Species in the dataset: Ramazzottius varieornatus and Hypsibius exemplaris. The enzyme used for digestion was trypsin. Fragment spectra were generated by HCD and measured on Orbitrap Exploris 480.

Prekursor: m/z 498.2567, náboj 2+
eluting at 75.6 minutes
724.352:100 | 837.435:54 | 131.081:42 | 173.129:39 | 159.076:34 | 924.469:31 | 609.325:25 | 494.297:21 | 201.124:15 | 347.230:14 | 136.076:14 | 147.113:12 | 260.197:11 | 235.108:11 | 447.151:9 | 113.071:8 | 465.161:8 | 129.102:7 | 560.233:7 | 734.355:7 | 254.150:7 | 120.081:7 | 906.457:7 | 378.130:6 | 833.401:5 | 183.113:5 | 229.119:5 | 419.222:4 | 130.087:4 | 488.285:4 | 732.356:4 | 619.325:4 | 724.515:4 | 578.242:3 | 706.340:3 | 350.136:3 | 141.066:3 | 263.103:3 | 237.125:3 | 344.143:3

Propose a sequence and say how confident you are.
1. ASLDDFSLK (prob. 99%)

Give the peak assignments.
imm. F (120.081); y1-H2O+ (129.102); y1-NH3+ (130.087); a2+ (131.081); b2-H2O+ (141.066); y1+ (147.113); b2+ (159.076); internal-SL-CO (173.129); internal-SL-H2O (183.113); internal-SL (201.124); internal-LD (229.119); internal-FS (235.108); b3-H2O+ (254.150); y2+ (260.197); internal-DF (263.103); internal-LDD (344.143); y3+ (347.230); internal-DFS (350.136); internal-DDF (378.130); y7++ (419.222); internal-DDFS (465.161); y4+ (494.297); y5+ (609.325); y6-H2O+ (706.340); y6+ (724.352); y7+ (837.435); y8-H2O+ (906.457); y8+ (924.469)

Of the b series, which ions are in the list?
b2.

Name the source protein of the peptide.
Serpin domain-containing protein (RvY_01056-1, A0A1D1UL25, Ramazzottius varieornatus), residues 9 to 17.